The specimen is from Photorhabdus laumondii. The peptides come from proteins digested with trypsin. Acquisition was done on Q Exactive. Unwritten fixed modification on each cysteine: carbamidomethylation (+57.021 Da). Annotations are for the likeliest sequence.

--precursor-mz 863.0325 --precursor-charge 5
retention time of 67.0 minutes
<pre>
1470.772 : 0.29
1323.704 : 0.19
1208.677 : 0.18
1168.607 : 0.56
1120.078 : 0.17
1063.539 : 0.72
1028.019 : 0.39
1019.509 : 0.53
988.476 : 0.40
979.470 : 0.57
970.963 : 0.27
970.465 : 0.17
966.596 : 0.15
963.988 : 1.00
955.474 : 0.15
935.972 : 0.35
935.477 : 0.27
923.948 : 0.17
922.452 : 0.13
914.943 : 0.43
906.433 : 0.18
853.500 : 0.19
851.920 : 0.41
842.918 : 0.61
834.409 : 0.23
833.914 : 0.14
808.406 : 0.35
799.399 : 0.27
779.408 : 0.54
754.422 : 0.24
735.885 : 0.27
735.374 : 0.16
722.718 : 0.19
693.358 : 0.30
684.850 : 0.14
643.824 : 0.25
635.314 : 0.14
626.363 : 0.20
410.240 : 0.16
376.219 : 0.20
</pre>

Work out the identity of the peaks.
376.22,y3 +TQK
626.36,y5 +HL
754.42,y6 +Q
1208.68,y10
1323.70,y11 +D
1470.77,y12 +F
735.89,y12++
935.48,y16++
963.99,y17++ +G
1028.02,y18++ +Q
1063.54,y19++ +A
1120.08,y20++ +L
1168.61,y21++ +P
779.41,y21+++
922.45,b8
643.82,b11++ +HNI
693.36,b12++ +V
808.41,b14++ +TE
851.92,b15++ +S
988.48,b17++ +WS
955.47,y17-NH3++
1019.51,y18-NH3++
635.31,b11-NH3++
684.85,b12-NH3++
735.37,b13-NH3++
799.40,b14-H2O++
842.92,b15-H2O++
979.47,b17-H2O++
410.24,int(PLAQ)
935.97,y16++ iso1

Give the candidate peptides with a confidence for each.
QLHAWNATHNIVTESWSPLAQGGENVFDNQLVQHLTQK
Confidence in the match: very strong